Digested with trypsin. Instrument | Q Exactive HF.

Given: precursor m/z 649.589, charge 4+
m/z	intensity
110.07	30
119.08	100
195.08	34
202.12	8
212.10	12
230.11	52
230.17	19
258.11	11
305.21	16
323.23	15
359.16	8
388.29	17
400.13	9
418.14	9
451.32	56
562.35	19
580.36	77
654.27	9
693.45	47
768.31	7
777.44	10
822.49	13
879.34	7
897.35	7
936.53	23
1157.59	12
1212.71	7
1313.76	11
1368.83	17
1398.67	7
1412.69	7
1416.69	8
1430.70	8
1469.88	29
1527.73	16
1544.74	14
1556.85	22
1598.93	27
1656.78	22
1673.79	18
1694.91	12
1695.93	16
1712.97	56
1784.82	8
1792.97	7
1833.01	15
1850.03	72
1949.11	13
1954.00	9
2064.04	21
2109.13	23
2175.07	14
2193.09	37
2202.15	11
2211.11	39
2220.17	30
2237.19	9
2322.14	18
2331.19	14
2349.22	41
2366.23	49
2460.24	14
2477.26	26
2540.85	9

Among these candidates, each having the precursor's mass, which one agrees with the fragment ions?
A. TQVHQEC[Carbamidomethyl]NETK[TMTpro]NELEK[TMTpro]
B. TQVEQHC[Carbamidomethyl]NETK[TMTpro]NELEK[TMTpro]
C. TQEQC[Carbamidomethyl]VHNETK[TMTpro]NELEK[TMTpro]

It's C: TQEQC[Carbamidomethyl]VHNETK[TMTpro]NELEK[TMTpro].

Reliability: firm, 99%
Peak labels: 110.07 imm(H), 202.12 a2, 212.10 b2-18, 230.11 b2, 258.11 internal QE, 305.21 whole tag, 359.16 b3, 400.13 internal EQC[Carbamidomethyl]-18, 418.14 internal EQC[Carbamidomethyl], 451.32 y1, 562.35 y2-18, 580.36 y2, 693.45 y3, 777.44 internal NETK[TMTpro], 822.49 y4, 936.53 y5, 1368.83 y6, 1469.88 y7, 1598.93 y8, 1695.93 y9-17, 1712.97 y9, 1833.01 y10-17, 1850.03 y10, 1949.11 y11, 2109.13 y12, 2220.17 y13-17, 2237.19 y13, 2349.22 y14-17, 2366.23 y14, 2477.26 y15-17